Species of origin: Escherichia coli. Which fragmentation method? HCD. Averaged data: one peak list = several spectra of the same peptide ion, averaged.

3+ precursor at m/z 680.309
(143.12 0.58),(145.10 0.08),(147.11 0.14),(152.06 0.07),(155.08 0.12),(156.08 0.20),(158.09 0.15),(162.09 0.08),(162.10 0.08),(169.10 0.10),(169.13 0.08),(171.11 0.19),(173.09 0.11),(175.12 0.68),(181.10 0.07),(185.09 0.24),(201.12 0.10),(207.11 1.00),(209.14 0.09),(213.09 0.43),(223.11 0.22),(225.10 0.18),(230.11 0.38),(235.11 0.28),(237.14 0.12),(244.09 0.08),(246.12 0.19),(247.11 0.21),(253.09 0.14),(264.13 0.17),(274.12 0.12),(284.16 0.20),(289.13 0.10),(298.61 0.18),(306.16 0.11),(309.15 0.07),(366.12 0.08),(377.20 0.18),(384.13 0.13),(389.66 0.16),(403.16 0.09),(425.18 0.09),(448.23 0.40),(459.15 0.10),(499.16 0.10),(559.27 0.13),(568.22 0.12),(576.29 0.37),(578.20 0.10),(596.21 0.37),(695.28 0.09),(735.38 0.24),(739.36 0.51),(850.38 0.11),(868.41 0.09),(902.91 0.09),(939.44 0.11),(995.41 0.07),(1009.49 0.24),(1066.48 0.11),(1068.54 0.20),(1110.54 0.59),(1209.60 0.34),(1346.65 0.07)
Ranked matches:
  YAPDMN[Deamidated]HVTAAQYQAAMR (almost certain, 99%)
Molecular formula: C87H131N25O28S2
Explained intensity: 63%
Protein: Cytochrome bd-II ubiquinol oxidase subunit 1 (appC, P26459)
Protein's organism: Escherichia coli
What each peak is: [(175.12, "y(1)"), (306.16, "y(2)"), (377.20, "y(3)"), (448.23, "y(4)"), (576.29, "y(5)"), (739.36, "y(6)"), (1009.49, "y(9)"), (1110.54, "y(10)"), (1209.60, "y(11)"), (1346.65, "y(12)"), (902.91, "y(16) 2+"), (235.11, "b(2)"), (158.09, "y(1)-NH3"), (289.13, "y(2)-NH3"), (559.27, "y(5)-NH3"), (850.38, "y(7)-NH3"), (207.11, "a(2)"), (145.10, "int TA-CO"), (155.08, "int TA-H2O"), (169.10, "int AP"), (173.09, "int TA"), (185.09, "int PD-CO"), (201.12, "int VT"), (209.14, "int HV-CO"), (213.09, "int PD"), (225.10, "int N[Deamidated]H-CO"), (237.14, "int HV"), (253.09, "int N[Deamidated]H"), (274.12, "int AAM"), (384.13, "int MN[Deamidated]H"), (459.15, "int PDMN[Deamidated]"), (499.16, "int DMN[Deamidated]H"), (596.21, "int PDMN[Deamidated]H"), (695.28, "int PDMN[Deamidated]HV")]